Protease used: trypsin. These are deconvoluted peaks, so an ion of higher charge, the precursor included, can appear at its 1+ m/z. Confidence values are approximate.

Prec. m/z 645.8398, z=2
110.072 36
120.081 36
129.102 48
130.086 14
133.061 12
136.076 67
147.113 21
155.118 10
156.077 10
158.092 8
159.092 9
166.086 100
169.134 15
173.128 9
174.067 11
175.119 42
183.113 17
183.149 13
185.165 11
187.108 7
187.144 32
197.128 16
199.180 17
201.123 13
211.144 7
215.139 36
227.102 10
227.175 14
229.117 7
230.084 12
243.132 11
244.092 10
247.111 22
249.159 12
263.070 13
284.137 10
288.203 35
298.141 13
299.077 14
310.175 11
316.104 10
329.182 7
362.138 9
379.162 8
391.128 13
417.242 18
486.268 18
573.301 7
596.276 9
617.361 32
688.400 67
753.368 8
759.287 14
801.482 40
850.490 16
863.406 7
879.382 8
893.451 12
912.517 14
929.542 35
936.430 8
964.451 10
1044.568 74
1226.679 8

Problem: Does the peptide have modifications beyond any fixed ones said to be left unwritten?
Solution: Yes, report oxidation on M2.

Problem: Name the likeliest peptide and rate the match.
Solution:
- VM(ox)DQLASIELR (very high)

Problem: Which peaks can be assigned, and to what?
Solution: y9 at 1044.57, y6 at 688.40, y1 at 175.12, y7 at 801.48, y2 at 288.20, y8 at 929.54, y5 at 617.36, b2 at 247.11, y3 at 417.24, b2-CH4SO at 183.11, y8-NH3 at 912.52, int M(ox)DQ at 391.13, b3-CH4SO at 298.14, b3 at 362.14, y1-NH3 at 158.09